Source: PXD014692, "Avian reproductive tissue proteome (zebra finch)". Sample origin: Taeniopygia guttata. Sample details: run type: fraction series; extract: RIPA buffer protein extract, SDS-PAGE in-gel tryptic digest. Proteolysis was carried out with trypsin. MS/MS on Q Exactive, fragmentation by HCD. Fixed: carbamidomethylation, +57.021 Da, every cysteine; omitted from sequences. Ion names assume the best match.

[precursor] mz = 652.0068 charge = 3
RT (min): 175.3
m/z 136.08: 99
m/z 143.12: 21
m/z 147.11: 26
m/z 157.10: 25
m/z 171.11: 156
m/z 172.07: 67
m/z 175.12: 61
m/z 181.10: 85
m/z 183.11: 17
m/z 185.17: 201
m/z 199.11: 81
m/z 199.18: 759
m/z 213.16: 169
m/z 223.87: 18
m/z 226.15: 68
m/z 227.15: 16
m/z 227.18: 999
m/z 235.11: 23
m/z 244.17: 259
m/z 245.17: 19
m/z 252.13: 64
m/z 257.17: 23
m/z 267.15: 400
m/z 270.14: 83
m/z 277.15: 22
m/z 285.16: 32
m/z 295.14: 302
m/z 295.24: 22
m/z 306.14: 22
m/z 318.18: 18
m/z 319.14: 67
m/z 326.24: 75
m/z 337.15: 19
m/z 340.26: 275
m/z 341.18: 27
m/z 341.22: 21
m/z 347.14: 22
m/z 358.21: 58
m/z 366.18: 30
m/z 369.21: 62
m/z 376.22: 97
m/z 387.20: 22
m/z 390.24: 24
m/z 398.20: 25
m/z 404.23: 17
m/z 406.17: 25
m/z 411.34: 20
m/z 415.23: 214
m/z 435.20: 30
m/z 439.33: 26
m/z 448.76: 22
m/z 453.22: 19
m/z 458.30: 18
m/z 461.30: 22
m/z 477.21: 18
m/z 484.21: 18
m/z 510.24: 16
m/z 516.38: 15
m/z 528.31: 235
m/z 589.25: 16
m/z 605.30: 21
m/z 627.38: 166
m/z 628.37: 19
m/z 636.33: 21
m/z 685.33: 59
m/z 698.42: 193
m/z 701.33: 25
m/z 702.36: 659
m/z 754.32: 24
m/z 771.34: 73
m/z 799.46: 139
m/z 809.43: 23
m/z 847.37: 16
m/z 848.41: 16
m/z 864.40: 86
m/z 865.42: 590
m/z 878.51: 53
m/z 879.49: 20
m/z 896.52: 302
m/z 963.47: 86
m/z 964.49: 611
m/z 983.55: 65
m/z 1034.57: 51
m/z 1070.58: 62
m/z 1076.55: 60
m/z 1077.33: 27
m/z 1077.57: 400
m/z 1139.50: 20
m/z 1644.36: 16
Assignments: 147.11 is y1 +K, 244.17 is y2 +P, 358.21 is y3 +N, 415.23 is y4 +G, 528.31 is y5 +L, 627.38 is y6 +V, 698.42 is y7 +A, 799.46 is y8 +T, 896.52 is y9 +P, 448.76 is y9 2+, 983.55 is y10 +S, 1070.58 is y11 +S, 295.14 is b2 +FF, 366.18 is b3 +A, 453.22 is b4 +S, 771.34 is b7 +FGN, 226.15 is y2-H2O, 341.18 is y3-NH3, 398.20 is y4-NH3, 878.51 is y9-H2O, 879.49 is y9-NH3, 435.20 is b4-H2O, 754.32 is b7-NH3, 267.15 is a2, 252.13 is int PTA-H2O, 270.14 is int PTA, 285.16 is int GNL, 306.14 is int FAS, 319.14 is int FGN, 341.22 is int AVLG, 369.21 is int PTAV, 406.17 is int SFGN
First choice: FFASFGNLSSPTAVLGNPK
Confidence: very high, 99%
PTMs: none; Calculated monoisotopic mass: 1952.9996 Da; Mass error: -0.5 ppm; Matched intensity: 33%; Bond coverage: 15 of 18; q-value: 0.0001; Measured neutral mass: 1952.999 Da; Order not shown by the fragments: F5-N7